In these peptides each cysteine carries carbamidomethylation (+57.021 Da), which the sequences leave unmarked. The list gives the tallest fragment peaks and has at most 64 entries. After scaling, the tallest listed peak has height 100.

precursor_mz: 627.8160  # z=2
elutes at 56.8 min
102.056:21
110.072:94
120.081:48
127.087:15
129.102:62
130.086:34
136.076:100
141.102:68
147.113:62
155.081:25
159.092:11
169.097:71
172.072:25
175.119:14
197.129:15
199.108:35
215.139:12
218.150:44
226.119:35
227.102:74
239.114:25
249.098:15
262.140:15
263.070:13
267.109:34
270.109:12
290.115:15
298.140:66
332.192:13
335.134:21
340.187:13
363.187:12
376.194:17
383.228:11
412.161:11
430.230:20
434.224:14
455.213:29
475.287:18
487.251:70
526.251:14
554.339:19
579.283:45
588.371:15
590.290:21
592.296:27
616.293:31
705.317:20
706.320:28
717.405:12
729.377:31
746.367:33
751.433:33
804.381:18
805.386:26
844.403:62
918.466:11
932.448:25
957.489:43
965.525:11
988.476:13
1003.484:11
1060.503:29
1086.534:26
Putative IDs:
1) APEIDIEGPDAK (confidence 99%)
Modified residues: none
Theoretical neutral mass: 1253.6139 Da
Precursor mass error: +2.8 ppm
Bond coverage: 10 of 11
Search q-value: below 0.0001
Taxon: Dicentrarchus labrax
Stretches of unproven order: P9-D10
Fragment assignments:
102.056:21 "imm E"
110.072:94 "?"
120.081:48 "?"
127.087:15 "?"
129.102:62 "y1-H2O"
130.086:34 "y1-NH3"
136.076:100 "?"
141.102:68 "a2"
147.113:62 "y1"
155.081:25 "?"
159.092:11 "?"
169.097:71 "b2"
172.072:25 "?"
175.119:14 "?"
197.129:15 "?"
199.108:35 "?"
215.139:12 "?"
218.150:44 "y2"
226.119:35 "?"
227.102:74 "?"
239.114:25 "?"
249.098:15 "?"
262.140:15 "?"
263.070:13 "?"
267.109:34 "?"
270.109:12 "GPD internal"
290.115:15 "?"
298.140:66 "b3"
332.192:13 "?"
335.134:21 "?"
340.187:13 "PEI internal"
363.187:12 "?"
376.194:17 "?"
383.228:11 "?"
412.161:11 "?"
430.230:20 "y4"
434.224:14 "?"
455.213:29 "PEID internal"
475.287:18 "?"
487.251:70 "y5"
526.251:14 "b5"
554.339:19 "?"
579.283:45 "?"
588.371:15 "?"
590.290:21 "?"
592.296:27 "y11 2+"
616.293:31 "y6"
705.317:20 "?"
706.320:28 "?"
717.405:12 "?"
729.377:31 "y7"
746.367:33 "?"
751.433:33 "?"
804.381:18 "?"
805.386:26 "?"
844.403:62 "y8"
918.466:11 "?"
932.448:25 "?"
957.489:43 "y9"
965.525:11 "?"
988.476:13 "?"
1003.484:11 "?"
1060.503:29 "?"
1086.534:26 "y10"

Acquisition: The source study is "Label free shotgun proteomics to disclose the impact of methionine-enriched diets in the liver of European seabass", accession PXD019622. Material from Dicentrarchus labrax was analysed. Experimental condition: material: liver; time: 85 days of feeding. Proteolytic enzyme: trypsin. The mass spectrometer was Q Exactive.